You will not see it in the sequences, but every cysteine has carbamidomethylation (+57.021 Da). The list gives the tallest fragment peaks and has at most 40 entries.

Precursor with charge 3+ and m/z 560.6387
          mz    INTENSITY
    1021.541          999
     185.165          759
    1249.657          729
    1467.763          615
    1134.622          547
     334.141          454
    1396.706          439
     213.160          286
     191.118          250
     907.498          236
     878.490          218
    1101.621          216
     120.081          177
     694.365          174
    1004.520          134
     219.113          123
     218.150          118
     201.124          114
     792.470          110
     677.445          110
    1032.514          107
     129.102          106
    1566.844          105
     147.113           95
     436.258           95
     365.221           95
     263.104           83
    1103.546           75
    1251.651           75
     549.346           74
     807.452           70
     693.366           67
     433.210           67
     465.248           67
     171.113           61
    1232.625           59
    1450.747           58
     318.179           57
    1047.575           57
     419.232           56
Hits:
  IVAFDINDDKLAFAK 99%
Modified residues: none; Mass error: +0.7 ppm; Explained intensity: 86%; Protein: Alcohol dehydrogenase (adh, Q99W07)
Assignments: y(9) 1021.54, a(2) 185.17, y(11) 1249.66, y(13) 1467.76, y(10) 1134.62, int. AFD 334.14, y(12) 1396.71, b(2) 213.16, int. AF-CO 191.12, y(8) 907.50, imm. F 120.08, y(9)-NH3 1004.52, int. AF 219.11, y(2) 218.15, y(2)-NH3 201.12, y(7) 792.47, y(6) 677.45, y(1)-H2O 129.10, y(14) 1566.84, y(1) 147.11, y(4) 436.26, y(3) 365.22, int. FD 263.10, y(5) 549.35, int. VAFD 433.21, int. VA 171.11, y(11)-NH3 1232.63, y(13)-NH3 1450.75, y(4)-NH3 419.23

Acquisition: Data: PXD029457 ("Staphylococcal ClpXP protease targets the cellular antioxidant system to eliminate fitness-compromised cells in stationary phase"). In terms of species, the sample is from Staphylococcus aureus. The study asks how Staphylococcus aureus maintains population fitness in stationary phase after growth with excess glucose, proposing that acetate-induced protein damage triggers ClpXP-dependent cell death by degrading antioxidant capacity. Proteomes of a clpP mutant and wild type were compared in stationary phase, with three biological replicates per group. Digested with trypsin. Mass spectrometer used: Orbitrap Fusion Lumos.